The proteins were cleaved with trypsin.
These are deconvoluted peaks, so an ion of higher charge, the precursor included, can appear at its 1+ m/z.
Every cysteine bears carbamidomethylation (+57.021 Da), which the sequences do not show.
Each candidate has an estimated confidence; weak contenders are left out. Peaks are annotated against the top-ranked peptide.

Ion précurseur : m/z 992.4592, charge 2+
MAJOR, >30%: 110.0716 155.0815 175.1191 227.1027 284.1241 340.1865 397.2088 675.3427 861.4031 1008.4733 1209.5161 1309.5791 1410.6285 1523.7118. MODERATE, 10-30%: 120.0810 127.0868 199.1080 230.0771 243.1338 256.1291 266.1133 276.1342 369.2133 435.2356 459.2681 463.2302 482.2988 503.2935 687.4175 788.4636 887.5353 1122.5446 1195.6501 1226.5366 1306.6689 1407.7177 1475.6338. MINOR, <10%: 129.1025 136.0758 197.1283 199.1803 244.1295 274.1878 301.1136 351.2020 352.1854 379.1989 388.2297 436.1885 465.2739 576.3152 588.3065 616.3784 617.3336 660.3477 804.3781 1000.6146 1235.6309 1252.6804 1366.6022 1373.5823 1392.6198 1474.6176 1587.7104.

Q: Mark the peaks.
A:
175.1191	y1
274.1878	y2
388.2297	y3
459.2681	y4
588.3065	y5
675.3427	y6
804.3781	y7
861.4031	y8
1008.4733	y9
1226.5366	y10
1373.5823	y11
1474.6176	y12
1587.7104	y13
155.0815	b2
284.1241	b3
397.2088	b4
1309.5791	b11
1209.5161	y10-NH3
1410.6285	y12-CH4SO
1523.7118	y13-CH4SO
266.1133	b3-H2O
379.1989	b4-H2O
127.0868	a2
256.1291	a3
369.2133	a4
199.1080	int PE-CO
227.1027	int PE
243.1338	int EL
340.1865	int PEL
120.0810	immonium F

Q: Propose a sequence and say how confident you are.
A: GPELLTM(ox)W(diox)FGESEANVR
ID confidence: good, 90%